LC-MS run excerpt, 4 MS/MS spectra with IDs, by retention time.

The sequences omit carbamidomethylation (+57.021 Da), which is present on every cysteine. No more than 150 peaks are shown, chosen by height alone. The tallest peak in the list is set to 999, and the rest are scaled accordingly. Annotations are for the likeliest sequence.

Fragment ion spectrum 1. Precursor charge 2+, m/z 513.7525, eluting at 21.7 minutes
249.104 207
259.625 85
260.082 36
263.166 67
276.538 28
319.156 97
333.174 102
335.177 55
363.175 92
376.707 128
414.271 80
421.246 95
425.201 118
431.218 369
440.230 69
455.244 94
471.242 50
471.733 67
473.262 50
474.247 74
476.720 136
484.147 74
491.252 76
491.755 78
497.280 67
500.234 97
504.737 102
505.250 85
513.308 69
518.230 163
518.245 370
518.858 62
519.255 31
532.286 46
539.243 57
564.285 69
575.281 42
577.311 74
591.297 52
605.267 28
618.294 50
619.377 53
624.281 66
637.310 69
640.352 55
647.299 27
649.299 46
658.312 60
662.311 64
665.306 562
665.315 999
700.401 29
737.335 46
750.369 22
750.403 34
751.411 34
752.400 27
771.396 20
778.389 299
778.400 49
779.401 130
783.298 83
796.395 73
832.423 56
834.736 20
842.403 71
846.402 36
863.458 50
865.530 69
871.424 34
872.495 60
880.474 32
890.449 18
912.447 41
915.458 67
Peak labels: 665.315 = b6+, 518.245 = b5+, 431.218 = b8-H2O++, 249.104 = y2+, 500.234 = b5-H2O+, 363.175 = b4-H2O+, 259.625 = b5++, 505.250 = p-NH3++, 491.252 = y4-H2O+, 440.230 = b8++, 832.423 = y7+, 778.400 = b7+, 750.403 = a7+, 871.424 = y8-H2O+, 647.299 = b6-H2O+
Candidates, best first:
- HGVSHFITE (confidence 95%)
Modified residues: none; Cleavage: one end was not made by the enzyme

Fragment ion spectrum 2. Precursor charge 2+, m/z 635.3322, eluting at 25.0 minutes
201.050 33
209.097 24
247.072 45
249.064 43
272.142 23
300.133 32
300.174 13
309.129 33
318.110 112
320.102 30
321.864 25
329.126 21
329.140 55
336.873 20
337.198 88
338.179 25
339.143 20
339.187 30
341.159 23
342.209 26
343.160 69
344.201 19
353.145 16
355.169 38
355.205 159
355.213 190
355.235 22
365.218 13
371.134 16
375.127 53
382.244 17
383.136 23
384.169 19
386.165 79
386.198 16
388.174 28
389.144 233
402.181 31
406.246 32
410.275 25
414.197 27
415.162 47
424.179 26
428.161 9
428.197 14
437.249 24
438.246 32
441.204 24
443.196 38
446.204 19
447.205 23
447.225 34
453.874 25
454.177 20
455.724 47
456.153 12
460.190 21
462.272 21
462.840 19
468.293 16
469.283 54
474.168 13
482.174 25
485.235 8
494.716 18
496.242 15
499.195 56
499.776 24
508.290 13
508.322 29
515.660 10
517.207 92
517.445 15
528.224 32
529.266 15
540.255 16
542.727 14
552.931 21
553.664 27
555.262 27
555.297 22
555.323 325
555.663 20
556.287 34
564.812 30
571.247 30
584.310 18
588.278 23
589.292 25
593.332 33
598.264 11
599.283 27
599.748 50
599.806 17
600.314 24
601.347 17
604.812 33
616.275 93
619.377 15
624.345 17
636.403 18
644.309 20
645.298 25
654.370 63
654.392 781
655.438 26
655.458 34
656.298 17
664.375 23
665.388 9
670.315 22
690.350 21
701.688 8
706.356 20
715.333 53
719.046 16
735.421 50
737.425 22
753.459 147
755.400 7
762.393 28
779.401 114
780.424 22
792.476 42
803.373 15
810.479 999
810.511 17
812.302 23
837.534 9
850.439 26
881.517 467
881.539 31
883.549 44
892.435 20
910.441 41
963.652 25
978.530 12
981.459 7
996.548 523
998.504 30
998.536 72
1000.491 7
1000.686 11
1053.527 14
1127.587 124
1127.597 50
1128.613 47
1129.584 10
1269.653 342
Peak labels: 810.479 = y8+, 654.392 = y6+, 996.548 = y10+, 881.517 = y9+, 1269.653 = p+, 555.323 = y5+, 389.144 = b4+, 355.205 = y3+, 753.459 = y7+, 1127.587 = y11+, 318.110 = internal AMD, 616.275 = b7+, 517.207 = b6+, 337.198 = y3-H2O+, 343.160 = internal DAGV, 499.195 = b6-H2O+, 715.333 = b8+, 247.072 = internal MD, 792.476 = y8-H2O+, 338.179 = y3-NH3+, 437.249 = internal VSLH, 588.278 = a7+, 555.297 = y11-H2O++, 460.190 = b5+, 599.806 = y12++, 371.134 = b4-H2O+, 468.293 = y4+, 978.530 = y10-H2O+, 598.264 = b7-H2O+
Candidates, best first:
- AAMDAGVVSLHAK (confidence 99%)
Modified residues: none; Cleavage: one end was not made by the enzyme

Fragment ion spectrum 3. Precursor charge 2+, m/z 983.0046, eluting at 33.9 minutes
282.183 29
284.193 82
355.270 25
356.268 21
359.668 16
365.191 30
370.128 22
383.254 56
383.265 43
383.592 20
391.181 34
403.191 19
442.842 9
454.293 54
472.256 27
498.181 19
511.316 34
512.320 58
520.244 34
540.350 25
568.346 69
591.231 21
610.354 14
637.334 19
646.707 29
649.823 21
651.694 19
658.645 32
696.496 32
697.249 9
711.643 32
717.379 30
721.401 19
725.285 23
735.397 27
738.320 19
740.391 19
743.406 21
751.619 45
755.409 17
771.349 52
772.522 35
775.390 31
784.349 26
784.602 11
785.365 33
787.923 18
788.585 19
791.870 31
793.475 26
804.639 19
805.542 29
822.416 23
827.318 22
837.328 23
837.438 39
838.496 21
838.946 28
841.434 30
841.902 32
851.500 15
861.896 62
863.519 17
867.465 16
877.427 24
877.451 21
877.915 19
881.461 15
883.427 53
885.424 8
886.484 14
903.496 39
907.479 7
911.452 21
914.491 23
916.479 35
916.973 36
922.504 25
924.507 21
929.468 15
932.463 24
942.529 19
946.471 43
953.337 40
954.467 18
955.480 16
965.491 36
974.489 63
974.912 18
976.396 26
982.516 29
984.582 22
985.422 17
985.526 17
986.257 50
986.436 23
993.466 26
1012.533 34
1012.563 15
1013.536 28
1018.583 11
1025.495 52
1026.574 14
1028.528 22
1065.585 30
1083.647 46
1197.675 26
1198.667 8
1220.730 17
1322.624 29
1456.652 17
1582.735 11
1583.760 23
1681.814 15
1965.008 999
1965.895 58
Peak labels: 1965.008 = p+, 284.193 = b3+, 568.346 = b7+, 974.489 = p-NH3++, 454.293 = b5+, 883.427 = y9+, 1025.495 = y11+, 383.265 = b4+, 837.438 = b19++, 916.973 = b21++ iso1, 916.479 = b21++, 391.181 = y4+, 511.316 = b6+, 791.870 = y18++, 841.434 = b10+, 1322.624 = y14-H2O+, 355.270 = a4+, 540.350 = a7+, 922.504 = b11-H2O+, 740.391 = b9+, 954.467 = y10+, 787.923 = b18++, 1681.814 = y19+, 1582.735 = y18+, 907.479 = b21-H2O++
Candidates, best first:
- IVAVAGGGDTVAALNHAGVSAD (confidence 99%)
Modified residues: none; Cleavage: one end was not made by the enzyme

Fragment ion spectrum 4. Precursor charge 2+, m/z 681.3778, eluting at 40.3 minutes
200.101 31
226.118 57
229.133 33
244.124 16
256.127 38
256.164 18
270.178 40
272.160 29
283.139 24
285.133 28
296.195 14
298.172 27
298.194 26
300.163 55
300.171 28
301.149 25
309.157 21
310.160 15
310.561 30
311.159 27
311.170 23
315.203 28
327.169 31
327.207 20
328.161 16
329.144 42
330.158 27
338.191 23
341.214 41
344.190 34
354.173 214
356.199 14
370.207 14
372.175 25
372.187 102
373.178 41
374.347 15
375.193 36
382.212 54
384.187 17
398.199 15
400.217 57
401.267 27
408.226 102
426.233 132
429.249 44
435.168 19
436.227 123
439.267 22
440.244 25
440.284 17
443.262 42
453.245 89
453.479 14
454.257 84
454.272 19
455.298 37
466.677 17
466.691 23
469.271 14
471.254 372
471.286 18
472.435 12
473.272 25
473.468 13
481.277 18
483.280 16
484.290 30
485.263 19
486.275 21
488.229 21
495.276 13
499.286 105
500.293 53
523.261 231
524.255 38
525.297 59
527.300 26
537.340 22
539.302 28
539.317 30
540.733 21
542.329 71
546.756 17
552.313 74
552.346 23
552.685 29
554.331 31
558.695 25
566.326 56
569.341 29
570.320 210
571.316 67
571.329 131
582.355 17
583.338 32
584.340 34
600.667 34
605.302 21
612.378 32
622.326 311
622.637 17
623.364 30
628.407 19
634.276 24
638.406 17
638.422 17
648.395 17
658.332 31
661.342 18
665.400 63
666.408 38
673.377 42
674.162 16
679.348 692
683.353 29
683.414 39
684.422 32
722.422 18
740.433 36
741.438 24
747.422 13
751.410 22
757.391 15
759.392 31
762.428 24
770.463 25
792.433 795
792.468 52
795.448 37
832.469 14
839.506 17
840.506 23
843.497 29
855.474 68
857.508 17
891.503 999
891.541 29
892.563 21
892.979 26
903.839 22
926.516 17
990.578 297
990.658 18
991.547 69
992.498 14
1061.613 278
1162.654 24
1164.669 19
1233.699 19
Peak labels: 891.503 = y8+, 792.433 = y7+, 679.348 = y6+, 471.254 = b6+, 622.326 = y5+, 990.578 = y9+, 1061.613 = y10+, 523.261 = y4+, 354.173 = b5-H2O+, 570.320 = b7+, 571.329 = b7+ iso1, 436.227 = y3+, 372.187 = b5+, 453.245 = b6-H2O+, 552.313 = b7-H2O+, 542.329 = a7+, 665.400 = b8-H2O+, 443.262 = a6+, 270.178 = internal AVV, 683.414 = b8+, 666.408 = b8-H2O+ iso1, 740.433 = b9+, 344.190 = a5+, 684.422 = b8+ iso1, 200.101 = b3+, 272.160 = internal TAV, 301.149 = b4+, 283.139 = b4-H2O+, 741.438 = b9+ iso1, 1162.654 = y11+, 605.302 = y5-NH3+, 1233.699 = y12+, 661.342 = y6-H2O+, 722.422 = b9-H2O+, 839.506 = b10+, 926.516 = b11+
Candidates, best first:
- AGATAVVIGVSAW[Trp->Kynurenin]R (confidence 85%)
Modified residues: oxidation to kynurenine on W13

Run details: Sample organism: Caulobacter vibrioides NA1000. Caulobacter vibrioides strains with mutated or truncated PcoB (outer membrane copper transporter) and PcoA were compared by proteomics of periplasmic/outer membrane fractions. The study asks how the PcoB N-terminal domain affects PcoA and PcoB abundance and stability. The sample: strain: NA1000; medium: PYE. Proteolysis: trypsin. Source instrument: timsTOF Pro.